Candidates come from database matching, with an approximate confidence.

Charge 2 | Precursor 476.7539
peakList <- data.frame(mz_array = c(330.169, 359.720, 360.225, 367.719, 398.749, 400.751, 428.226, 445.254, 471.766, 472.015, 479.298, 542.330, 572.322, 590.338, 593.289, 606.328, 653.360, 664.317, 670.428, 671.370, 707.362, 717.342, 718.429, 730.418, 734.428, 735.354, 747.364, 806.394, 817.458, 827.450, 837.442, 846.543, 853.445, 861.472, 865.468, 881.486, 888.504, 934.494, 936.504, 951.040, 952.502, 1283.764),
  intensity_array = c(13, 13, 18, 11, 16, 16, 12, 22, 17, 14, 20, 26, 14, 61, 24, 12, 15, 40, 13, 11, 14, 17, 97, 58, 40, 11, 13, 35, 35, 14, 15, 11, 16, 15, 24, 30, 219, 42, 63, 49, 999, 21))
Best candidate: SM[Oxidation]KMVAAAK
P(correct): 0.65
Next best: SMKM[Oxidation]VAAAK (0.30)
Protein's organism: Homo sapiens; Observed mass: 951.493 Da
Peak assignments (best match): 359.720 y7++, 360.225 y4, 590.338 y6, 593.289 b5, 664.317 b6, 707.362 a7, 717.342 b7-H2O, 718.429 y7, 735.354 b7, 806.394 b8, 865.468 y8, 952.502 parent

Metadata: Taxonomy: Homo sapiens. Recorded for this sample: material: pancreatic islets; clinical group: non-diabetic donor; treatment: none (untreated); extract: HLA class I-bound peptides (W6/32 immunoprecipitation). No protease was used to prepare these peptides. Tandem mass spectra were obtained on timsTOF SCP.